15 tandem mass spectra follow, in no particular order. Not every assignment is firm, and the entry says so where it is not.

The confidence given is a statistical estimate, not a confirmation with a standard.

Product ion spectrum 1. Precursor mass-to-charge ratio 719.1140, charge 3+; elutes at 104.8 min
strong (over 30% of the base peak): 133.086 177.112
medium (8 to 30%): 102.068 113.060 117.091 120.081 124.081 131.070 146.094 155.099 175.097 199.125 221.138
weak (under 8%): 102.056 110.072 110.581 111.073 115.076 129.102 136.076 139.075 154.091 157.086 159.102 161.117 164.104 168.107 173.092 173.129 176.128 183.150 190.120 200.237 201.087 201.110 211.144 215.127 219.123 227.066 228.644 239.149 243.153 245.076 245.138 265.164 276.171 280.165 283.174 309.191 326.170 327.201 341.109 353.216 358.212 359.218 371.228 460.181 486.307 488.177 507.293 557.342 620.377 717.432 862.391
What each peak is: no assignments
Putative IDs: no confident match

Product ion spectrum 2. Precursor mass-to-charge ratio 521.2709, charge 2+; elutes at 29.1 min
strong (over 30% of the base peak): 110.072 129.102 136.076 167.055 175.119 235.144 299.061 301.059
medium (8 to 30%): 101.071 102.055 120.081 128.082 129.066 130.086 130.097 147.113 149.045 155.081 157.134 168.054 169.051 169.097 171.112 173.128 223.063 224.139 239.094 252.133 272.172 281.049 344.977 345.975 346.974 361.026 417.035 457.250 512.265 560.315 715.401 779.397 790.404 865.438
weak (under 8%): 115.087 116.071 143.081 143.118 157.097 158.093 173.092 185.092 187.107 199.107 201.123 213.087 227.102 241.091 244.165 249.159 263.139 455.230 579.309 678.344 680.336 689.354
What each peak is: y1 147.113, y6 678.344, y7 779.397, b2 263.139, y1-H2O 129.102, y1-NH3 130.086, y7-CH4SO 715.401, a2 235.144, parent-H2O 2+ 512.265, imm. E 102.055, imm. Y 136.076
Putative IDs:
1. VYTGM[Oxidation]EVVK	30%
2. anything else	70%

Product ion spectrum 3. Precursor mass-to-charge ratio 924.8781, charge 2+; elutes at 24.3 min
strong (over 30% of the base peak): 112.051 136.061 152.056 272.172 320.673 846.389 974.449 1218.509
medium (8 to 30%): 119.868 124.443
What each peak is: y2 272.172, y8 846.389, y10 974.449, y12 1218.509
Putative IDs:
1. ENNDSADEGASTGAEEPR	60%
2. anything else	40%

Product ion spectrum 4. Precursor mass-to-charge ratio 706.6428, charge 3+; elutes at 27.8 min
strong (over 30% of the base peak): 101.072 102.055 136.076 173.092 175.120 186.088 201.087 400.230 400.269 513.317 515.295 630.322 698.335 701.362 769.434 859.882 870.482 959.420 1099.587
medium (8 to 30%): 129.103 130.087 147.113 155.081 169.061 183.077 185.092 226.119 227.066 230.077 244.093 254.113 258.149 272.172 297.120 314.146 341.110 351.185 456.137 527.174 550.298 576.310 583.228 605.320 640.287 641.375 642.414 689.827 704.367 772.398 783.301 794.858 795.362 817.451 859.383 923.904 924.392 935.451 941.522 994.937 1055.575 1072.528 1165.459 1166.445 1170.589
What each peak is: no assignments
Putative IDs: unknown

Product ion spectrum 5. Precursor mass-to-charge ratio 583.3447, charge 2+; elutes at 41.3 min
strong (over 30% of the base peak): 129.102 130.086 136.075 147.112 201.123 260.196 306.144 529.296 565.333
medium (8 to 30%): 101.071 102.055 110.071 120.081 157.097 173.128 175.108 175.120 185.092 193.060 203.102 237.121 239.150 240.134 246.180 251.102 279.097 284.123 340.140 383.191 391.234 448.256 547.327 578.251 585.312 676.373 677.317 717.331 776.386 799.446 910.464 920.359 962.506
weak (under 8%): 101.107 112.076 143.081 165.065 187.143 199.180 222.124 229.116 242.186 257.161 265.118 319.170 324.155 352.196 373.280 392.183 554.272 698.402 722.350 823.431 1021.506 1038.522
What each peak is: no assignments
Putative IDs: not identified

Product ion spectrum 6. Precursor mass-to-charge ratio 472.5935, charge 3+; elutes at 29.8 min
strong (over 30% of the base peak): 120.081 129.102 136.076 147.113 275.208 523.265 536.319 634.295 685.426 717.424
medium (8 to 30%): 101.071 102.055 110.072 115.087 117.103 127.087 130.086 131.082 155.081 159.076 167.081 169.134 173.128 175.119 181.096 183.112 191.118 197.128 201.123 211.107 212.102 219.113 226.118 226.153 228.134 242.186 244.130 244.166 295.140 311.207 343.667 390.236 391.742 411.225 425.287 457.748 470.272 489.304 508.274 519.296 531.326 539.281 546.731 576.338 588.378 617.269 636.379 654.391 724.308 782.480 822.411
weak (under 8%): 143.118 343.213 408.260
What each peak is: no assignments
Putative IDs: no confident match

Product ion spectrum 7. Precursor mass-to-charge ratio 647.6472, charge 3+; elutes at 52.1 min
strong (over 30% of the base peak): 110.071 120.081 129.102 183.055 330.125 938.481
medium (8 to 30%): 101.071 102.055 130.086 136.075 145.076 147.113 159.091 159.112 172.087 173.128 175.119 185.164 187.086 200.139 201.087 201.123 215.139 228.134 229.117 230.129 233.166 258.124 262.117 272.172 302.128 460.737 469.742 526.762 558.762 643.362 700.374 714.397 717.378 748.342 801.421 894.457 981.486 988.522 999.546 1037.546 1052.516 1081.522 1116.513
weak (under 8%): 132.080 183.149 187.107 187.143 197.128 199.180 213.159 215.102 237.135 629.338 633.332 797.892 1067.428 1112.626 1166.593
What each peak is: no assignments
Putative IDs: unknown

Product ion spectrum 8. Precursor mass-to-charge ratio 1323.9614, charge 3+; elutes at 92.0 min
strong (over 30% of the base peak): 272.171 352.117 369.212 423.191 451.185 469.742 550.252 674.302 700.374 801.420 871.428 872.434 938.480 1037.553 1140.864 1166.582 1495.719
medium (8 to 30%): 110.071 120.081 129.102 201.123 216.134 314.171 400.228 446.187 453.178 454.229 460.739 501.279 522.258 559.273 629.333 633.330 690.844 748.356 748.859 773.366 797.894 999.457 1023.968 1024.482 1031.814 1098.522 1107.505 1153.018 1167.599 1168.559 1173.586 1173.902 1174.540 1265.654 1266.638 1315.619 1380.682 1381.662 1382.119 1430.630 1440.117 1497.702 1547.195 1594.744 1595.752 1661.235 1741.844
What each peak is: no assignments
Putative IDs: no reliable match

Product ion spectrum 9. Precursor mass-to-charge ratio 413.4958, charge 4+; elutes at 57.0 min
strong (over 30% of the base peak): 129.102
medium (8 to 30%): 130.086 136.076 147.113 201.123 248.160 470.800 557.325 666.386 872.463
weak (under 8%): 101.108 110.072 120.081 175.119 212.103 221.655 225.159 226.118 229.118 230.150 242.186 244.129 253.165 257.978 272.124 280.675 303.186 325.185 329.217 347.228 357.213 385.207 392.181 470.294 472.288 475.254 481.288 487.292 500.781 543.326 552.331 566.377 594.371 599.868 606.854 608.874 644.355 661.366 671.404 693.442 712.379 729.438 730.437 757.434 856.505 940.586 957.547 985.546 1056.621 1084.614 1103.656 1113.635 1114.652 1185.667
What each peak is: no assignments
Putative IDs: none found

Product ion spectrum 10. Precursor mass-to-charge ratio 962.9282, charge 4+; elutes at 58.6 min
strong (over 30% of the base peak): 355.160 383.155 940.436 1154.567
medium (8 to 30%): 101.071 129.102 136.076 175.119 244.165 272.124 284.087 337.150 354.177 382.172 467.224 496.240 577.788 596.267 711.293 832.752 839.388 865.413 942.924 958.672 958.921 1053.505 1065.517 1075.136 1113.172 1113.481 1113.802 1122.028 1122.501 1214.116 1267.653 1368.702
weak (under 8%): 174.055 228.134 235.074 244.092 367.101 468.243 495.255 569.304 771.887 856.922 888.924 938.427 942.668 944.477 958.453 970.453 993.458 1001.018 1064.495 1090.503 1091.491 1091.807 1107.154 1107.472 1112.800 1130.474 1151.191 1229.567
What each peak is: no assignments
Putative IDs: unknown

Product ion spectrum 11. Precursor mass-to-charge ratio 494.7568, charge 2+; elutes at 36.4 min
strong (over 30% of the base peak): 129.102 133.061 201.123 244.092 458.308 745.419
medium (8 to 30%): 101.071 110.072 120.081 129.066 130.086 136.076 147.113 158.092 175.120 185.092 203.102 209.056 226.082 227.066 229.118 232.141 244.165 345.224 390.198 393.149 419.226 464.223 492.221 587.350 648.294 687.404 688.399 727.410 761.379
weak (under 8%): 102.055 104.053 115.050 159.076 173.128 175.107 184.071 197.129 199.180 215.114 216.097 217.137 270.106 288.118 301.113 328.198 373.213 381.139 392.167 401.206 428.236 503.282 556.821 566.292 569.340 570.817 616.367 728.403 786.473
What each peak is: no assignments
Putative IDs: none found

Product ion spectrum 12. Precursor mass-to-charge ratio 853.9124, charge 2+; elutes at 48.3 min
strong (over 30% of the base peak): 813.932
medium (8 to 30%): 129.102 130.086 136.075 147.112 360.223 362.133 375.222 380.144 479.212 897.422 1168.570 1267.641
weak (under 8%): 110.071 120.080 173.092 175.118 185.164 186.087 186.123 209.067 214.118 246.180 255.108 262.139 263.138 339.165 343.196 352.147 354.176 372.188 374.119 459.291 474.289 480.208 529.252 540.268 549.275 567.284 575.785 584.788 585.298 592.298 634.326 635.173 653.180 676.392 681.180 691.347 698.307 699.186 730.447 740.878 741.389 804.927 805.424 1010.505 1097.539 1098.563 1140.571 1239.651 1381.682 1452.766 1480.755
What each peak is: no assignments
Putative IDs: no confident match

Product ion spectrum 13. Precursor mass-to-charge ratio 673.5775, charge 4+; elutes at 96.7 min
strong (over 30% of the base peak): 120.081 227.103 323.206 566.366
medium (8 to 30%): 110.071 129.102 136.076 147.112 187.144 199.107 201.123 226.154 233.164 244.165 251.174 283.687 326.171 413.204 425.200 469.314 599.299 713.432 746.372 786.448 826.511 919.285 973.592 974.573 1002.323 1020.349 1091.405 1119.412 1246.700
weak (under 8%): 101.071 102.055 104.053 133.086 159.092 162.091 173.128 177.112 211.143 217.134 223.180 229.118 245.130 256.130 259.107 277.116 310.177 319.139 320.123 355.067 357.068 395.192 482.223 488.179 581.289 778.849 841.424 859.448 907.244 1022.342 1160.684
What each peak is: no assignments
Putative IDs: no peptide assigned

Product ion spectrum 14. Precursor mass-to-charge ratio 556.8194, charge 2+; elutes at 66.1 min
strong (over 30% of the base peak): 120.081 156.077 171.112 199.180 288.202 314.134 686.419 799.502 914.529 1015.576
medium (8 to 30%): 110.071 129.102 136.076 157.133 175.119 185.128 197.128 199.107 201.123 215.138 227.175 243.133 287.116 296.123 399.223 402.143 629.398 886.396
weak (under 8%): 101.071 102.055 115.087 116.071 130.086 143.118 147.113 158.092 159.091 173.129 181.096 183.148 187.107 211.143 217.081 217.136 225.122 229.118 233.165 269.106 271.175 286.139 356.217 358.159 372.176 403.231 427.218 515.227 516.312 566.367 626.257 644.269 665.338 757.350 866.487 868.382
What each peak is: y1 175.119, y2 288.202, y3 403.231, y4 516.312, y5 629.398, y6 686.419, y7 799.502, y8 914.529, y9 1015.576, b2 199.107, b3 314.134, b4 427.218, y1-NH3 158.092, y2-NH3 271.175, b2-H2O 181.096, b3-H2O 296.123, a2 171.112, a3 286.139, a4 399.223, int. LL-CO 199.180, int. DL-CO 201.123, int. TD 217.081, int. LL 227.175, int. DL 229.118
Putative IDs:
1. PTDLGLLDLR	90%
Mods: none
Precursor error: +0.5 ppm
Backbone bonds with an ion: 9 of 9

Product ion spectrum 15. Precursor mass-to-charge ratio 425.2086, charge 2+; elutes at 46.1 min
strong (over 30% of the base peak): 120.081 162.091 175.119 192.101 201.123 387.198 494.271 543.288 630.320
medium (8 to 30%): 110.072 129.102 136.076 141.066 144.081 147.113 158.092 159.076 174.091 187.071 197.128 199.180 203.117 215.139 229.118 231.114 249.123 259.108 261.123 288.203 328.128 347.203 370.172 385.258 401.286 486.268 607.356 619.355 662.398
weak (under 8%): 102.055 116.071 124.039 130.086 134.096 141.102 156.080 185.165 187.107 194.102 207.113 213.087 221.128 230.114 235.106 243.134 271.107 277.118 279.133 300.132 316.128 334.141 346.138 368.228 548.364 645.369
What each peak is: no assignments
Putative IDs: no reliable match

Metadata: The sample comes from Drosophila melanogaster. The proteins underwent trypsin digestion. The peptide ions were fragmented by HCD; the mass spectrometer was Q Exactive.